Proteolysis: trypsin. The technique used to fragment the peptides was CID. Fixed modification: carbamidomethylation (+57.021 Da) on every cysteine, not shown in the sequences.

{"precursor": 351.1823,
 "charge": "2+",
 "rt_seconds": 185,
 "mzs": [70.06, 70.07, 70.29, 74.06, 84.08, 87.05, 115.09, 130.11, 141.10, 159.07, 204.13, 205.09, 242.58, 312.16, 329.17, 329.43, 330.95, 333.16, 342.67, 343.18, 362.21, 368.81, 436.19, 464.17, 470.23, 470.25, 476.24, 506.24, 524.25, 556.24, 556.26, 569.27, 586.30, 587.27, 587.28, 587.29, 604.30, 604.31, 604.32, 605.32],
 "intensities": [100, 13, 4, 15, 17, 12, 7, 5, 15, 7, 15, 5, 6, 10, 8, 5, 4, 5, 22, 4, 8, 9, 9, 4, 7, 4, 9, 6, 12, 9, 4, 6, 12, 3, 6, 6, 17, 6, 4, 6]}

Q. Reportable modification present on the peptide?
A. No, nothing to report.

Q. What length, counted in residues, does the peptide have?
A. Residues: 7.

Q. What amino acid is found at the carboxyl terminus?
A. That is lysine (K).

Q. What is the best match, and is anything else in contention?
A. PQNTGGK
Assignment confidence: 95%

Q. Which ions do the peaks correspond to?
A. imm P at 70.06, imm T at 74.06, imm K-NH3 at 84.08, int TG at 159.07, y2+ at 204.13, a3+ at 312.16, prec-NH3++ at 342.67, y4+ at 362.21, y5+ at 476.24, y6-H2O+ at 586.30, y6-NH3+ at 587.28, y6+ at 604.30

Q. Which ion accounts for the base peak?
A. m/z 70.06, ion imm P, the immonium ion of proline.

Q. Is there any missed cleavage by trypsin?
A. No missed sites.

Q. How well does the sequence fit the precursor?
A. theoretical_mz=351.1825; error=-0.5 ppm.

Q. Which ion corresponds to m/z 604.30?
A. mz=604.30; ion=y6+; description=the last 6 residues (QNTGGK), charge 1+